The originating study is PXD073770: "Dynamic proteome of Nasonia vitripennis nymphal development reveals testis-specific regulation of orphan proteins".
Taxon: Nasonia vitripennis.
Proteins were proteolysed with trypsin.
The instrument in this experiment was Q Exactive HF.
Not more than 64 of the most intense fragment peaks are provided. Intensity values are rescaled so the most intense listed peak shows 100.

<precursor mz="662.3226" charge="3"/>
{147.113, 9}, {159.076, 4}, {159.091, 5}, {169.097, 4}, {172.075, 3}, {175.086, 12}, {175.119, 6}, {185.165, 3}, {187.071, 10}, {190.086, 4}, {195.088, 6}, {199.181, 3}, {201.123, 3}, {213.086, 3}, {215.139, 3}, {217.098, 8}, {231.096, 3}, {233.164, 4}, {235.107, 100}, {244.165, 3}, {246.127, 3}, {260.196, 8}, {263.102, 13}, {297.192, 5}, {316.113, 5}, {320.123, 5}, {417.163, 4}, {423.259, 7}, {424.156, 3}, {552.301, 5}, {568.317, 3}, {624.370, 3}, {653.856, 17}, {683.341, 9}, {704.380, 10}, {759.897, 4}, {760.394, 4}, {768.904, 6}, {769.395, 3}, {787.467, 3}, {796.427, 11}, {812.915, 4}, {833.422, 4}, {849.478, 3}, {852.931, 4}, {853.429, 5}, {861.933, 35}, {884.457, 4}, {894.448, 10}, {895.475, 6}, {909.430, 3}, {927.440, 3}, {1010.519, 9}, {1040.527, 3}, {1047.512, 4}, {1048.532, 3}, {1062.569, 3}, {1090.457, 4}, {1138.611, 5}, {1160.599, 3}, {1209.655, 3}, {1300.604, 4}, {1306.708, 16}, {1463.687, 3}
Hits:
1. DFGEETPAKDVLMEYLK (prob. 99%)
Mods: none; Elemental formula: C89H137N19O30S; Theoretical neutral mass: 1983.9499 Da; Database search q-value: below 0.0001; Protein: 40S ribosomal protein S12 (100114141, A0A7M7LM97); Protein positions: 119-135; Neutral mass: 1983.946 Da
Peak labels:
{147.113, 9} [y1], {159.076, 4} [int. GE-CO], {159.091, 5} [?], {169.097, 4} [int. PA], {172.075, 3} [?], {175.086, 12} [?], {175.119, 6} [?], {185.165, 3} [?], {187.071, 10} [int. GE], {190.086, 4} [?], {195.088, 6} [?], {199.181, 3} [?], {201.123, 3} [?], {213.086, 3} [int. ET-H2O], {215.139, 3} [?], {217.098, 8} [?], {231.096, 3} [int. ET], {233.164, 4} [?], {235.107, 100} [a2], {244.165, 3} [?], {246.127, 3} [?], {260.196, 8} [y2], {263.102, 13} [b2], {297.192, 5} [int. PAK], {316.113, 5} [int. GEE], {320.123, 5} [b3], {417.163, 4} [int. GEET], {423.259, 7} [y3], {424.156, 3} [int. MEY], {552.301, 5} [y4], {568.317, 3} [?], {624.370, 3} [int. PAKDVL], {653.856, 17} [y11²⁺], {683.341, 9} [y5], {704.380, 10} [y12²⁺], {759.897, 4} [y13-H2O²⁺], {760.394, 4} [y13-NH3²⁺], {768.904, 6} [y13²⁺], {769.395, 3} [?], {787.467, 3} [?], {796.427, 11} [y6], {812.915, 4} [?], {833.422, 4} [y14²⁺], {849.478, 3} [?], {852.931, 4} [y15-H2O²⁺], {853.429, 5} [y15-H2O²⁺+i], {861.933, 35} [y15²⁺], {884.457, 4} [?], {894.448, 10} [?], {895.475, 6} [?], {909.430, 3} [?], {927.440, 3} [?], {1010.519, 9} [y8], {1040.527, 3} [?], {1047.512, 4} [?], {1048.532, 3} [?], {1062.569, 3} [?], {1090.457, 4} [b10], {1138.611, 5} [y9], {1160.599, 3} [?], {1209.655, 3} [y10], {1300.604, 4} [?], {1306.708, 16} [y11], {1463.687, 3} [?]